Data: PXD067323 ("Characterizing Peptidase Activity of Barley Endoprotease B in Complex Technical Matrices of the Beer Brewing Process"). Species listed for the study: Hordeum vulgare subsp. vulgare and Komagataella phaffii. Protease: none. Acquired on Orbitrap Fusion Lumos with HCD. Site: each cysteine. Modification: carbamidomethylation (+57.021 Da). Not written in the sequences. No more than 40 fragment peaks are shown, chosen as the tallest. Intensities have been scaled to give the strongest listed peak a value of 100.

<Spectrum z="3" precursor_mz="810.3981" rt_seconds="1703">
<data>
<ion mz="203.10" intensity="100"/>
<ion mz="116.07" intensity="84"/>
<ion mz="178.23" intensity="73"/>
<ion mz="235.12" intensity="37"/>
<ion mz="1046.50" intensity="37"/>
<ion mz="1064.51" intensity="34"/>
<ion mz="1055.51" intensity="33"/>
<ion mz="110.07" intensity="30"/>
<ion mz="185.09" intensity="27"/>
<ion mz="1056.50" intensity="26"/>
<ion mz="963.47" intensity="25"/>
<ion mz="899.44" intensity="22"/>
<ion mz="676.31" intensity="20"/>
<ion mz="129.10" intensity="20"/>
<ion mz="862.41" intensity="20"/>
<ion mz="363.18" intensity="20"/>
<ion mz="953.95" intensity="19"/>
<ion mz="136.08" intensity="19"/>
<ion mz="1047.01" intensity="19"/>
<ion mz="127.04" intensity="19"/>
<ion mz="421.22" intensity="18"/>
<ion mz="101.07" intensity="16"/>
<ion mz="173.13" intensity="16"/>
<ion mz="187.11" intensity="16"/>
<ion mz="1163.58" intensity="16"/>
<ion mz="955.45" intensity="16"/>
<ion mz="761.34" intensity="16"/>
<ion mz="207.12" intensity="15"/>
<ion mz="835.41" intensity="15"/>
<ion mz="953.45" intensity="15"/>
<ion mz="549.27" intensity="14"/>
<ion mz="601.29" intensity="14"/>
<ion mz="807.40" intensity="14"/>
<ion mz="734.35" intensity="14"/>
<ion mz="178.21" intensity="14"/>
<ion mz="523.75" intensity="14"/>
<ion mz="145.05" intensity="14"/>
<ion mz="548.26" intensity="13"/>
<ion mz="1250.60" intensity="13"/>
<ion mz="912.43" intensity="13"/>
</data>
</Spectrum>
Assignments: 116.07 is y1; 203.10 is y2; 912.43 is y17^2; 187.11 is b2; 421.22 is b4; 549.27 is b5; 734.35 is b7; 862.41 is b8; 963.47 is b9; 1064.51 is b10; 1163.58 is b11; 1250.60 is b12; 835.41 is b16^2; 899.44 is b17^2; 185.09 is y2-H2O; 1046.50 is b10-H2O; 523.75 is b10-H2O^2; 1055.51 is b20-H2O^2; 207.12 is int(PH-CO); 235.12 is int(PH); 363.18 is int(PHQ); 548.26 is int(PHQGQ); 676.31 is int(PHQGQQ); 101.07 is immonium Q; 110.07 is immonium H
Call: VSPHQGQQTTVSPHQGQQTTVSP
How sure: 99%
Mods: none; Elemental formula: C101H161N33O37; Mass error: -0.3 ppm; Intensity explained: 68%; Cleavages seen: 14 of 22; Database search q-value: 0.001; Observed mass: 2428.172 Da